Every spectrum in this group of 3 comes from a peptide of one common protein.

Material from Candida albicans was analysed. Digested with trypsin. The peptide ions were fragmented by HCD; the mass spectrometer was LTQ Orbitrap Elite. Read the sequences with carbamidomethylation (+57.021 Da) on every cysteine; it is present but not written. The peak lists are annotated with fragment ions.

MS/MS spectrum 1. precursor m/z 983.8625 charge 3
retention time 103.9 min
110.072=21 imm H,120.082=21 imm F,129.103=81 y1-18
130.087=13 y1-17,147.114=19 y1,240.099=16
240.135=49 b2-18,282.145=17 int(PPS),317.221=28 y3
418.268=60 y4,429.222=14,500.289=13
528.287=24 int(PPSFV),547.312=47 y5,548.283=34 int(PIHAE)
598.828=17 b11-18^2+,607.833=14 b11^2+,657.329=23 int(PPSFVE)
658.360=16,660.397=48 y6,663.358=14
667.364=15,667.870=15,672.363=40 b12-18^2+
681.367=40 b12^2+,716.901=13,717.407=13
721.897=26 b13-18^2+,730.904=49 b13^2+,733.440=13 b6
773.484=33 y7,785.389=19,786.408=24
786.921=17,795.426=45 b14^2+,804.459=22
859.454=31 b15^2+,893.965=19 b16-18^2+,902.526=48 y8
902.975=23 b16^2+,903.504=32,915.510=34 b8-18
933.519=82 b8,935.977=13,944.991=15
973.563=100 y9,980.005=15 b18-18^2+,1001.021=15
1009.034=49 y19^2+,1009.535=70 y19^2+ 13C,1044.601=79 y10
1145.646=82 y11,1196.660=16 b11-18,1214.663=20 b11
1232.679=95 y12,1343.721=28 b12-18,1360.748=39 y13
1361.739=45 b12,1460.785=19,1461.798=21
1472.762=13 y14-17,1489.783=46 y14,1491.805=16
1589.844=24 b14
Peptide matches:
- EKKPIHAEPPSFVEQSTAAEILETGIK, probability 99%

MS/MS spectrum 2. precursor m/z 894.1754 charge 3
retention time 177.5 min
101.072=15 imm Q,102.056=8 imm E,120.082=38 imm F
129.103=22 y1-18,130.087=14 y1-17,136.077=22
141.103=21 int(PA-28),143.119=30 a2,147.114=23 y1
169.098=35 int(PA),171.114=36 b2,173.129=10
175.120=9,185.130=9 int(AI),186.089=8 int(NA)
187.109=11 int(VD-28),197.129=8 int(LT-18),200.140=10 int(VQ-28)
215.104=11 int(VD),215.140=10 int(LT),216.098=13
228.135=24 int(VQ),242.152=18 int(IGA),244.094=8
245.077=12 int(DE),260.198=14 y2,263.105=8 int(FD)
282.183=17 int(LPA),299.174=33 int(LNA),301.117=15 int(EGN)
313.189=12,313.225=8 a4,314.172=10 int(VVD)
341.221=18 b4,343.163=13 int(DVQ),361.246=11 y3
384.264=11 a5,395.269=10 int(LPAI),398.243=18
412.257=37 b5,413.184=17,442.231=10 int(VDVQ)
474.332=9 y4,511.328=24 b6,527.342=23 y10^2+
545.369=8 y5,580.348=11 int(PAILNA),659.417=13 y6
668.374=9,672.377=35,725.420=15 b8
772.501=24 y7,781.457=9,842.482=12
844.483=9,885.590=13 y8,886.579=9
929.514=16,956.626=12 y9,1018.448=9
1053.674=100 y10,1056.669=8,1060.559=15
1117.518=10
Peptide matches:
- AVIGAVVDVQFDEGNLPAILNALTLK, probability 99%

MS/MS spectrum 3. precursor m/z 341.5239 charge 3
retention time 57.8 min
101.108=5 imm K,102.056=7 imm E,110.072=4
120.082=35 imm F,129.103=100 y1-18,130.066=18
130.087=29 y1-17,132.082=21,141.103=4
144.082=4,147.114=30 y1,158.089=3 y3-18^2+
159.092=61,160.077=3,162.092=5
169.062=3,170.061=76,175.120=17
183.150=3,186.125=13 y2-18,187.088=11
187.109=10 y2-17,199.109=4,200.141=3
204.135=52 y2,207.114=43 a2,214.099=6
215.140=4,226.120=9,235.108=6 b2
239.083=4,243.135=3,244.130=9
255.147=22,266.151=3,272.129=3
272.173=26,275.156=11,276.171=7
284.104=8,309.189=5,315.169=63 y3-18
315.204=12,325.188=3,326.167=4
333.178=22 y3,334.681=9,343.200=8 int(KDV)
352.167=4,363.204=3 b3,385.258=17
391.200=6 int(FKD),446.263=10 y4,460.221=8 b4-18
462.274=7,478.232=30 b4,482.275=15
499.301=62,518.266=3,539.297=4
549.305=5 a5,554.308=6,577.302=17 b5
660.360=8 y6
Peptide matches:
- SFKDVLEGK, probability 99%

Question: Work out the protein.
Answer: ATP synthase subunit beta (ATP2, A0A1D8PKZ9).

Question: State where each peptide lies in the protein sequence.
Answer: AVIGAVVDVQFDEGNLPAILNALTLK (41-66), EKKPIHAEPPSFVEQSTAAEILETGIK (139-165), SFKDVLEGK (466-474).

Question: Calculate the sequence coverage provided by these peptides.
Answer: 62 of 504 residues (12%).